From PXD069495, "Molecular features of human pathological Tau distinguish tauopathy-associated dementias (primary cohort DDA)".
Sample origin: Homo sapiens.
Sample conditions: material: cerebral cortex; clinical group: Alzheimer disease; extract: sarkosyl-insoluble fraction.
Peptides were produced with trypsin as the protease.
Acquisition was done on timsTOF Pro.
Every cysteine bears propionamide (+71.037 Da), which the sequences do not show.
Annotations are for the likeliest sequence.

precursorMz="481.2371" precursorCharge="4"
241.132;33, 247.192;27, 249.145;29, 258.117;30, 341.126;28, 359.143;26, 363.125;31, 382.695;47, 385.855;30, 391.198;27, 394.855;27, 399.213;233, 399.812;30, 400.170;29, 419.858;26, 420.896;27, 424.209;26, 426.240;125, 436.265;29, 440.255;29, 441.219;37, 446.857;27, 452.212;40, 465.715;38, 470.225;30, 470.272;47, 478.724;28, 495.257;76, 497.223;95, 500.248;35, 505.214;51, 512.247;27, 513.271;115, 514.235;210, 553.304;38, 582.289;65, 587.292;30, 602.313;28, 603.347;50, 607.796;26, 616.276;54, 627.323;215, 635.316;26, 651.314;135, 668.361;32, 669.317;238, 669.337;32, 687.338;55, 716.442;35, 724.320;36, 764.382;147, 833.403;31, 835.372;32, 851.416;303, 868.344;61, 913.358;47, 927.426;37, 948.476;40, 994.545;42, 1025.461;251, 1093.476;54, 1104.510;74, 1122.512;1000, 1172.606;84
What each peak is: y6^2 = 382.695, y3 = 399.213, b4 = 426.240, b5-18 = 495.257, b5 = 513.271, y4 = 514.235, b6-18 = 582.289, y5 = 627.323, b7-18 = 669.317, b7 = 687.338, y6 = 764.382, y7-18 = 833.403, y7 = 851.416, y8 = 1025.461, y9-18 = 1104.510, y9 = 1122.512
Best candidate: TPNLSSSLPCSHLDSHR
Confidence: 99%
Mods: only the fixed ones
Calculated mass: 1920.9112 Da
Explained intensity: 63%
Backbone bonds with an ion: 10 of 16
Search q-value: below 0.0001
Protein: Isoform 3 of Drebrin (DBN1, Q16643-3)
Residues: 356-372
Organism: Homo sapiens
Measured neutral mass: 1920.919 Da